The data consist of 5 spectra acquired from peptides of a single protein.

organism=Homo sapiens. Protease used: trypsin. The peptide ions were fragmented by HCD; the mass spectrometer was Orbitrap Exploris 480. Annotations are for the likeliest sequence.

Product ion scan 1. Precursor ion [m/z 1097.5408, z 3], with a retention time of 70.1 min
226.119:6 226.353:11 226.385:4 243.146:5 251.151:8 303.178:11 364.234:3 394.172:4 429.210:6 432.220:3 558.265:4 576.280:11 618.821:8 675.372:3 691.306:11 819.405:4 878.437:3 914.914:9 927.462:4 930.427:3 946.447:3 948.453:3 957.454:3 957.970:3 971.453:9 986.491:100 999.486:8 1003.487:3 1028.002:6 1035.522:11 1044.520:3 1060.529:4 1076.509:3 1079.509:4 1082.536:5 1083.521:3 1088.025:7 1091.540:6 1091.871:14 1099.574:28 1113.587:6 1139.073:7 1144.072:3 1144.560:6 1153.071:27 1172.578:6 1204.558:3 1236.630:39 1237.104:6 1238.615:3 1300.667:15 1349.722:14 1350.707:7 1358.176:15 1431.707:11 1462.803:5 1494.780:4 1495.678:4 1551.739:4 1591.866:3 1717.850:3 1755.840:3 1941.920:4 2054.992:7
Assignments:
303.178 → y2
432.220 → y3
986.491 → y8
1099.574 → y9
1236.630 → y10
618.821 → y10(2+)
1349.722 → y11
675.372 → y11(2+)
1462.803 → y12
1591.866 → y13
1300.667 → y21(2+)
1358.176 → y22(2+)
1431.707 → y23(2+)
429.210 → b4
576.280 → b5
691.306 → b6
819.405 → b7
948.453 → b8
1076.509 → b9
1204.558 → b10
914.914 → b15(2+)
1941.920 → b16
971.453 → b16(2+)
2054.992 → b17
1028.002 → b17(2+)
1153.071 → b19(2+)
1082.536 → y9-NH3
1035.522 → y17-NH3(2+)
558.265 → b5-H2O
930.427 → b8-H2O
1088.025 → b18-NH3(2+)
1144.072 → b19-H2O(2+)
1144.560 → b19-NH3(2+)
1091.540 → p-H2O(3+)
1091.871 → p-NH3(3+)
243.146 → int NK
251.151 → int LH
364.234 → int ILH
Top hit: ADNKFN[+0.9840]KEQQNAFYEILHLPNLTEEQR
Est. probability: 99%

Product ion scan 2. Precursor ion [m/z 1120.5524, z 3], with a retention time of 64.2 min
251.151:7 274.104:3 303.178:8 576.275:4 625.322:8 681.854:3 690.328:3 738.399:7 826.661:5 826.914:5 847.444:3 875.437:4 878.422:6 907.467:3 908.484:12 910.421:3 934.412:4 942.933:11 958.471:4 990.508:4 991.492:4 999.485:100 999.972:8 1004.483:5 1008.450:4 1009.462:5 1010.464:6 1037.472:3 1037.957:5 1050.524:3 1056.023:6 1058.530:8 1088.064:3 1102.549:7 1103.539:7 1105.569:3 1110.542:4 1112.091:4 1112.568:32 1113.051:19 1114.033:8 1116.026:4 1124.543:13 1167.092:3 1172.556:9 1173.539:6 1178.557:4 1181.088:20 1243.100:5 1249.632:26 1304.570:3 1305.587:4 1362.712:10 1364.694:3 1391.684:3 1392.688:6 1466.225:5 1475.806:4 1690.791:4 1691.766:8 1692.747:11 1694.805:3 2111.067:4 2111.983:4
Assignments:
303.178 → y2
999.485 → y8
1112.568 → y9
1249.632 → y10
625.322 → y10(2+)
1362.712 → y11
681.854 → y11(2+)
1475.806 → y12
738.399 → y12(2+)
1050.524 → y17(2+)
1243.100 → y20(2+)
1392.688 → y22(2+)
1466.225 → y23(2+)
1058.530 → y25(3+)
576.275 → b5
690.328 → b6
875.437 → b7
1004.483 → b8
878.422 → b14(2+)
942.933 → b15(2+)
1056.023 → b17(2+)
1124.543 → b18(2+)
1181.088 → b19(2+)
1105.569 → y18-H2O(2+)
934.412 → b15-NH3(2+)
1116.026 → b18-NH3(2+)
1172.556 → b19-NH3(2+)
1391.684 → b23-NH3(2+)
847.444 → a7
251.151 → int LH
Top hit: ADNKFNK[+57.0215]EQQNAFYEILHLPNLNEEQR
Est. probability: 90%

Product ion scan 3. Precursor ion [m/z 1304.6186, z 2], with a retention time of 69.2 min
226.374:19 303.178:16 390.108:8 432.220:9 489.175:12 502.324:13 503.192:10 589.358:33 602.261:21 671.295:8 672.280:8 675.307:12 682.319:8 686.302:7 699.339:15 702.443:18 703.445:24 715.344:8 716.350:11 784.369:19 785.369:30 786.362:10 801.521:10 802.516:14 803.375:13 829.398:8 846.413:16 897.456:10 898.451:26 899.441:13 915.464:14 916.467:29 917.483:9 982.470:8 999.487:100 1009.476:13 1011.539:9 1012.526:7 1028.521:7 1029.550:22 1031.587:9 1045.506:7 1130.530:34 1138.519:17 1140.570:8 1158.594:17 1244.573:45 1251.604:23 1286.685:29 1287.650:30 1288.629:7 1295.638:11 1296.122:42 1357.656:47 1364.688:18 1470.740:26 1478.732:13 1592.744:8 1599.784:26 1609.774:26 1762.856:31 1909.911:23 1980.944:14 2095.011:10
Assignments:
303.178 → y2
432.220 → y3
675.307 → y5
999.487 → y8
1130.530 → y9
1244.573 → y10
1357.656 → y11
1470.740 → y12
1599.784 → y13
1762.856 → y14
1909.911 → y15
1980.944 → y16
2095.011 → y17
699.339 → b6
846.413 → b7
1009.476 → b8
1138.519 → b9
1251.604 → b10
1364.688 → b11
1478.732 → b12
1609.774 → b13
982.470 → y8-NH3
682.319 → b6-NH3
1592.744 → b13-NH3
1296.122 → p-NH3(2+)
Top hit: KEQQNAFYEILNMPNLNEEQR
Est. probability: 90%

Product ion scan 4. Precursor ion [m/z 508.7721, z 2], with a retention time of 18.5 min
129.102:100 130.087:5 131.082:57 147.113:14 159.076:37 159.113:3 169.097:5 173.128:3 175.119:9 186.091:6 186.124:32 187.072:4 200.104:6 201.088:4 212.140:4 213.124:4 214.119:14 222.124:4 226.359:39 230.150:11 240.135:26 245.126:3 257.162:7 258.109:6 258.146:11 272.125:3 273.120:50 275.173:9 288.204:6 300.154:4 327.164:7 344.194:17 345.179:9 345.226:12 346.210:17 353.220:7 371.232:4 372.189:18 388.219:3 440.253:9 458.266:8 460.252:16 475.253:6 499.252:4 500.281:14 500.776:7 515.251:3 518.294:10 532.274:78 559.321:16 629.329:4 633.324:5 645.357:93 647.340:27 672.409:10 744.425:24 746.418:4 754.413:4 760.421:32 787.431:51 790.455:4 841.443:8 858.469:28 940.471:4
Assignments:
147.113 → y1
275.173 → y2
346.210 → y3
475.253 → y4
532.274 → y5
645.357 → y6
744.425 → y7
858.469 → y8
159.076 → b2
273.120 → b3
372.189 → b4
129.102 → y1-H2O
130.087 → y1-NH3
257.162 → y2-H2O
258.146 → y2-NH3
515.251 → y5-NH3
841.443 → y8-NH3
131.082 → a2
245.126 → a3
344.194 → a4
186.124 → int NV-CO
187.072 → int GE
200.104 → int AQ
201.088 → int EA
214.119 → int NV
258.109 → int GEA
300.154 → int LGE
Top hit: SANVLGEAQK
Est. probability: 99%

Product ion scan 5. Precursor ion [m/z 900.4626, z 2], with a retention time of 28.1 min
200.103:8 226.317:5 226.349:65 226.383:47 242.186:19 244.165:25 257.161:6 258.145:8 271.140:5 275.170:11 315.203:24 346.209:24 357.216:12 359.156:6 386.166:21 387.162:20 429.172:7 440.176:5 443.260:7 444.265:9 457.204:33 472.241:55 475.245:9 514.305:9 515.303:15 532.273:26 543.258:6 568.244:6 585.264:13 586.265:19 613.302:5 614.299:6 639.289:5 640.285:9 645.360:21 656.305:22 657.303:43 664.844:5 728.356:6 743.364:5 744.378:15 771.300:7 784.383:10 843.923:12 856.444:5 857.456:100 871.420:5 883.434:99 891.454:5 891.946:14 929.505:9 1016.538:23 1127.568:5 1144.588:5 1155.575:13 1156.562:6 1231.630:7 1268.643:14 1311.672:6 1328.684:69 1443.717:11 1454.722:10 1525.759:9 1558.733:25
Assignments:
275.170 → y2
346.209 → y3
475.245 → y4
532.273 → y5
645.360 → y6
929.505 → y9
1016.538 → y10
1144.588 → y11
1231.630 → y12
1328.684 → y13
664.844 → y13(2+)
1443.717 → y14
1558.733 → y15
843.923 → y16(2+)
242.186 → b2
357.216 → b3
472.241 → b4
784.383 → b7
871.420 → b8
1155.575 → b11
1268.643 → b12
1454.722 → b14
1525.759 → b15
257.161 → y2-H2O
258.145 → y2-NH3
1127.568 → y11-NH3
1311.672 → y13-NH3
639.289 → b6-NH3
891.454 → p-H2O(2+)
891.946 → p-NH3(2+)
359.156 → int KDD
386.166 → int GEAQ
585.264 → int PSQSAN
Top hit: LKDDPSQSANVLGEAQK
Est. probability: 99%

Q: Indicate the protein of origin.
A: Immunoglobulin G-binding protein A (spa, P38507, Staphylococcus aureus).

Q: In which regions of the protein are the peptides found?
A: LKDDPSQSANVLGEAQK (68-84), SANVLGEAQK (75-84), KEQQNAFYEILNMPNLNEEQR (160-180), ADNKFNKEQQNAFYEILHLPNLNEEQR (212-238), ADNKFNKEQQNAFYEILHLPNLTEEQR (270-296).

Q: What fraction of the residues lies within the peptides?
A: 92 of 508 amino acid residues (18%).